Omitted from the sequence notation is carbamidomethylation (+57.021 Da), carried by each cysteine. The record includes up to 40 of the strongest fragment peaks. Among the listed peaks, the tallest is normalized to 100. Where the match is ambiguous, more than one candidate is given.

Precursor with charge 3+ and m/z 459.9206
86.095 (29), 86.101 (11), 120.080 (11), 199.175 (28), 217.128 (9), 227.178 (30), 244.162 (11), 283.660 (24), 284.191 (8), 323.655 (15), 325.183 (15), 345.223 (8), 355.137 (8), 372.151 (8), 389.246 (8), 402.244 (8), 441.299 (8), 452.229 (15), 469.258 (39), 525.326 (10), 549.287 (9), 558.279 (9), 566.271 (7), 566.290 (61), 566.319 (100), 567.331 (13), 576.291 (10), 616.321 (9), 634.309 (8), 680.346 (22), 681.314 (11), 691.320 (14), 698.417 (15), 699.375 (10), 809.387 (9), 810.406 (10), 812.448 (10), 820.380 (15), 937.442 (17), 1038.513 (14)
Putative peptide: ILLTQENPFFR
Match confidence: 0.99
Calculated mass: 1376.7452 Da | Matched intensity: 55% | Cleavages seen: 7 of 10 | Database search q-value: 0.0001 | Precursor neutral mass: 1376.740 Da
Peak identities:
86.095 29 imm L/I
86.101 11 ?
120.080 11 imm F
199.175 28 ?
217.128 9 ?
227.178 30 b2
244.162 11 ?
283.660 24 y4 2+
284.191 8 ?
323.655 15 ?
325.183 15 ?
345.223 8 ?
355.137 8 ?
372.151 8 int(QEN)
389.246 8 ?
402.244 8 ?
441.299 8 b4
452.229 15 y3-NH3
469.258 39 y3
525.326 10 ?
549.287 9 y4-NH3
558.279 9 ?
566.271 7 ?
566.290 61 ?
566.319 100 y4
567.331 13 ?
576.291 10 y9 2+
616.321 9 ?
634.309 8 ?
680.346 22 y5
681.314 11 ?
691.320 14 ?
698.417 15 b6
699.375 10 ?
809.387 9 y6
810.406 10 ?
812.448 10 b7
820.380 15 ?
937.442 17 y7
1038.513 14 y8

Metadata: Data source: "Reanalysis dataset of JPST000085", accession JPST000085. Sampled organism(s): Homo sapiens. Recorded for this sample: strain: 585A1 induced pluripotent stem cell line; material: cells. Enzyme: trypsin. MS/MS acquired on TripleTOF 5600.